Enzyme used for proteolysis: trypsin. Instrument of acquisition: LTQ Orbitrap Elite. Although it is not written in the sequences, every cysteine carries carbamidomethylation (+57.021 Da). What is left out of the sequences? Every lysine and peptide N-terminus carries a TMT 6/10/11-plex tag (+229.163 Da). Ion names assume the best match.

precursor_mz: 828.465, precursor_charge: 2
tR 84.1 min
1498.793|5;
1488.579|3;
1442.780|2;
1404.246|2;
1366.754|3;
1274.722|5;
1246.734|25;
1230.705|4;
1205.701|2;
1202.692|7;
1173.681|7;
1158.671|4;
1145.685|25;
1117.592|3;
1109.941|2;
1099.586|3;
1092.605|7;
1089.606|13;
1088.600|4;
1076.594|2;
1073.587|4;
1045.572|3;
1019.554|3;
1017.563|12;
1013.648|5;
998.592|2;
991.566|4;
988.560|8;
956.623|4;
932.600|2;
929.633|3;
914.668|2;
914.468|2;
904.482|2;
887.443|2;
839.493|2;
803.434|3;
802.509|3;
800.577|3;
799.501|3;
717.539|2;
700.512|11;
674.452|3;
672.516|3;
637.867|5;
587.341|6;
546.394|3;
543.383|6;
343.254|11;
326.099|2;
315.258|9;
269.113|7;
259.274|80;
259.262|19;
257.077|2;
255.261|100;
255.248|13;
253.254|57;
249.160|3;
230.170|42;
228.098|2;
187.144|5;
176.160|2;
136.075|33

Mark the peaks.
y2 = 269.113; b1 = 343.254; b2 = 700.512; b4 = 956.623; b5 = 1013.648; b6 = 1173.681; b6^2+ = 587.341; b7 = 1274.722; b7^2+ = 637.867; a1 = 315.258; a2 = 672.516; a3 = 800.577; a6 = 1145.685; a7 = 1246.734; imm(Y) = 136.075; intact tag = 230.170

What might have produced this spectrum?
1) IKQQGCTIYS - secure

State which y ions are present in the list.
y2.

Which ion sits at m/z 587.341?
The ion b6^2+ gives the peak at m/z 587.341; it corresponds to the first 6 residues (IKQQGC), charge 2+.